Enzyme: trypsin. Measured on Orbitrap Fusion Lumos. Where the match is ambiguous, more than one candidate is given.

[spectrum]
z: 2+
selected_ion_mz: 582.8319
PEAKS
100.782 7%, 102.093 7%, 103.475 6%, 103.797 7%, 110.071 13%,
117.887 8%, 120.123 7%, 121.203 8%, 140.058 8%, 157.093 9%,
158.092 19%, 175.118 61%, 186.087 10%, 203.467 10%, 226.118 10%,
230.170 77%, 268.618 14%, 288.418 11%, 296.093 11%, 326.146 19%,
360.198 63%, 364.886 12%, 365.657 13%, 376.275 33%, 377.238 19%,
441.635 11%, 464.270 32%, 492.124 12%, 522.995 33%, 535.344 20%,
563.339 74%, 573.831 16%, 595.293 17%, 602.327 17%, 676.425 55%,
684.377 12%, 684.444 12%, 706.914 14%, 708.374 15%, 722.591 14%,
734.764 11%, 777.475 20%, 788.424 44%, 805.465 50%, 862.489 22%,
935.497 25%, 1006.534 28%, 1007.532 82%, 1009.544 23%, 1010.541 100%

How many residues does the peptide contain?
A total of 8 residues.

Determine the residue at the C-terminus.
R (arginine).

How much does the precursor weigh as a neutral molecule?
Neutral mass: 1163.649 Da; formula: (m/z − 1.00728) × 2.

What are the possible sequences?
1) (+229.16)-FSVLEGQR - secure

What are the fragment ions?
y1-NH3 = 158.092; y1 = 175.118; int(GQ) = 186.087; tag ion = 230.170; y3 = 360.198; b1 = 377.238; b2 = 464.270; a3 = 535.344; b3 = 563.339; precursor-H2O^2 = 573.831; y5 = 602.327; b4 = 676.425; a5 = 777.475; y7 = 788.424; b5 = 805.465; b6 = 862.489

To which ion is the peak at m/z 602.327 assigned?
It is y5 at m/z 602.327: the last 5 residues (LEGQR), charge 1+.

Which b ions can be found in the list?
b1, b2, b3, b4, b5 and b6.

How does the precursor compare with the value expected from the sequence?
Using the theoretical m/z of 582.8324, one obtains an error of -0.8 ppm.